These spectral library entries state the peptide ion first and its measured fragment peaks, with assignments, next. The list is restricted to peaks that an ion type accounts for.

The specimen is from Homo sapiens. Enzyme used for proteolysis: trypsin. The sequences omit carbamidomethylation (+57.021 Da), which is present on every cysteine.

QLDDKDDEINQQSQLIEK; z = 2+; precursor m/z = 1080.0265
129.102	427	y1-H2O
147.113	230	y1
214.155	213	a2
216.098	157	int. QS
258.144	474	y2-H2O
276.155	424	y2
329.181	144	a3
339.165	157	b3-H2O
389.239	401	y3
454.192	254	b4-H2O
502.323	409	y4
630.382	109	y5
698.298	281	b6-NH3
717.414	412	y6
813.324	347	b7-NH3
844.432	137	y14^2+
845.471	194	y7
877.405	113	b15-NH3^2+
901.939	130	y15^2+
942.363	187	b8-NH3
973.530	165	y8
1055.452	237	b9-NH3
1071.021	452	p-H2O^2+
1071.517	999	p-NH3^2+
1087.575	568	y9
1169.504	114	b10-NH3
1200.661	254	y10
1329.702	236	y11
1444.725	149	y12
1559.751	263	y13
Reliability: 99%